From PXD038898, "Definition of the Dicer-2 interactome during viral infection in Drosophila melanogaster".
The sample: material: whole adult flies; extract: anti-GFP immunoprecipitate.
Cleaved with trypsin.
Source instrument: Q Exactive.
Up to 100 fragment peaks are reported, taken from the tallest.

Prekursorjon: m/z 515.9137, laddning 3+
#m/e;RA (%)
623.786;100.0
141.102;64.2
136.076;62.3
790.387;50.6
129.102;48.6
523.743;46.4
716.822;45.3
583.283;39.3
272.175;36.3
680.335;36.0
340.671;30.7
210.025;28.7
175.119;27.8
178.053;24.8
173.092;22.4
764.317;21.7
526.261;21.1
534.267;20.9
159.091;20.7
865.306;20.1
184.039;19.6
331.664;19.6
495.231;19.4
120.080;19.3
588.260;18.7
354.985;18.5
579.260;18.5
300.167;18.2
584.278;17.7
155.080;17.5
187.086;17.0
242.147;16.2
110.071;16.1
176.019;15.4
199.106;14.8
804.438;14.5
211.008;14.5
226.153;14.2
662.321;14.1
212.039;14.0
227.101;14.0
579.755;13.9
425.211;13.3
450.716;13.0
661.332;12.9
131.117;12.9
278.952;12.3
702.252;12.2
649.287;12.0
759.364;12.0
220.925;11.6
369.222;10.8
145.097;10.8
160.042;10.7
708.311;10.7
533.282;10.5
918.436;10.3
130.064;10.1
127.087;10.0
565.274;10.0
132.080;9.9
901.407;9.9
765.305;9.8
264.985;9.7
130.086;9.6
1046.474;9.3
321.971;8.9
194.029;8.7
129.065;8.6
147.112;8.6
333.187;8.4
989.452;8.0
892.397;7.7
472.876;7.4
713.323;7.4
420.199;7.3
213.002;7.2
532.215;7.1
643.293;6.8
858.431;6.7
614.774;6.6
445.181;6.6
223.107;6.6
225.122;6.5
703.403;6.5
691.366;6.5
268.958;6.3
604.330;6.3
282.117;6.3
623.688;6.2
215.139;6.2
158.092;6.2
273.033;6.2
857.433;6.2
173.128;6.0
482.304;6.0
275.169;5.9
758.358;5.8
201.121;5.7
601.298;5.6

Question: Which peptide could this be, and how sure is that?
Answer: LWAEGPKDDSNSAR, probability 99%

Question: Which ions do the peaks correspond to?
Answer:
175.119 → y1
333.187 → y3
534.267 → y5
649.287 → y6
764.317 → y7
892.397 → y8
989.452 → y9
495.231 → y9 2+
1046.474 → y10
523.743 → y10 2+
588.260 → y11 2+
623.786 → y12 2+
716.822 → y13 2+
300.167 → b2
158.092 → y1-NH3
579.260 → y11-H2O 2+
579.755 → y11-NH3 2+
614.774 → y12-H2O 2+
708.311 → y13-NH3 2+
272.175 → a2
159.091 → imm. W
Another precursor seems to contribute: YSGHSMSDPGTSYR (3+), giving y3 425.211, b4 445.181, y4 526.261, b5 532.215, y5 583.283, y6 680.335, b8 865.306